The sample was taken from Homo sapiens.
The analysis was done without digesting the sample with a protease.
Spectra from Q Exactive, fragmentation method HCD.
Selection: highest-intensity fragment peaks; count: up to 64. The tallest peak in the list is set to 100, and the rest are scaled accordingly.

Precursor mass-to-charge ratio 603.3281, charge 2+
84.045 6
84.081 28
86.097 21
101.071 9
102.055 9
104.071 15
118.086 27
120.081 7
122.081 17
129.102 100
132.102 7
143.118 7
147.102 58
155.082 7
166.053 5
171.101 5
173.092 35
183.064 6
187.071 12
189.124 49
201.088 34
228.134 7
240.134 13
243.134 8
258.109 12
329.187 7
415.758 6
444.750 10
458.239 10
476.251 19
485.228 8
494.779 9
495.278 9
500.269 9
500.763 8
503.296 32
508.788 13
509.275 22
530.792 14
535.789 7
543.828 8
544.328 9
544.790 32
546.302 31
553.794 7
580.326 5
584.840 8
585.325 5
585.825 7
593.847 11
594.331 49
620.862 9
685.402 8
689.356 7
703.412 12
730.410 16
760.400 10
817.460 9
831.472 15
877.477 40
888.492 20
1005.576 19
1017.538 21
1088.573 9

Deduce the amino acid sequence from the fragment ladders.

The precursor sits at m/z 603.3281 with charge 2+, so the neutral mass is 1204.642 Da.

y ladder as read from the C-terminus, with water plus a proton (19.018) as the base:
y1 118.086: +99.068 = V
y2 189.124: +71.038 = A
y? 730.410: +541.286 = a gap (residues unknown)
y? 877.477: +147.067 = F
y? 1005.576: +128.099 = K
From the end of the y ladder to the whole peptide (MH+): 200.07 = perhaps A + E, or C + P (order unknown)

Reading the b ions from the N-terminus, with a proton (1.007) as the start:
b2 201.088: +200.081 = perhaps A + E, or C + P (order unknown)
b3 329.187: +128.099 = K
b4 476.251: +147.064 = F
b6 703.412: +227.161 = perhaps K + V (order unknown)
b7 831.472: +128.060 = Q
b8 888.492: +57.020 = G
b9 1017.538: +129.046 = E
b10 1088.573: +71.035 = A
MH+ less water exceeds the last b ion by 99.07, corresponding to V

Combined: {200.081}KF{227.161}QGEAV. These steps give only the mass of each gap.

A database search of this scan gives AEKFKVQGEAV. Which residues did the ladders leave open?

200.081: AE, 200.080 by calculation
227.161: KV, 227.163 by calculation
Peptide mass: 1204.645 Da (calculated).

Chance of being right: 0.99
Fragment assignments: y1 at 118.086 | y2 at 189.124 | y7 at 730.410 | y8 at 877.477 | y9 at 1005.576 | y9++ at 503.296 | b2 at 201.088 | b3 at 329.187 | b4 at 476.251 | b6 at 703.412 | b7 at 831.472 | b8 at 888.492 | b8++ at 444.750 | b9 at 1017.538 | b9++ at 509.275 | b10 at 1088.573 | b10++ at 544.790 | y9-NH3++ at 494.779 | b4-H2O at 458.239 | b6-H2O at 685.402 | b9-H2O++ at 500.269 | b9-NH3++ at 500.763 | b10-H2O++ at 535.789 | a2 at 173.092 | prec-H2O++ at 594.331 | internal GE at 187.071 | internal VQ at 228.134 | internal GEA at 258.109 | imm E-H2O at 84.045 | imm K-NH3 at 84.081 | imm Q at 101.071 | imm E at 102.055 | imm F at 120.081 | y9-NH3++ 13C at 495.278